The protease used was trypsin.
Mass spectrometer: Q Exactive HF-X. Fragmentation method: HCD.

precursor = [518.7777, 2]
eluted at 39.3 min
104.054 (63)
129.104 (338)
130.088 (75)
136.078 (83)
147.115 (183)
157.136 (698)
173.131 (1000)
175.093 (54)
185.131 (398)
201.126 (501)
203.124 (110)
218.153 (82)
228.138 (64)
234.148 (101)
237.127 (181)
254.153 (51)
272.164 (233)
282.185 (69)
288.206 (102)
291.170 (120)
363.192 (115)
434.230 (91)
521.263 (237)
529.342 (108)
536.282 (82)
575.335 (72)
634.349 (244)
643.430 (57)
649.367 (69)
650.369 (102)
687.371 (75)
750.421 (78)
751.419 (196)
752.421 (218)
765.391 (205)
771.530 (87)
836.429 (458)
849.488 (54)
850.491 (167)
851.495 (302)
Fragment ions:
- 147.115: y1
- 363.192: y3
- 434.230: y4
- 521.263: y5
- 634.349: y6
- 765.391: y7
- 836.429: y8
- 201.126: b2
- 272.164: b3
- 129.104: y1-18
- 130.088: y1-17
- 254.153: b3-18
- 173.131: a2
- 157.136: internal-LA-28
- 185.131: internal-LA
- 104.054: M immonium
Suggested sequence: SLAMISASEK (confident)
Formula: C43H77N11O16S; Precursor error: +13.3 ppm; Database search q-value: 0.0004; From protein: HpcH/HpaI aldolase/citrate lyase family protein (RAK27_13175, A0AAW9JWD8); Position in protein: 30-39; Neutral mass: 1035.541 Da; Order not shown by the fragments: S1-L2, S8-E9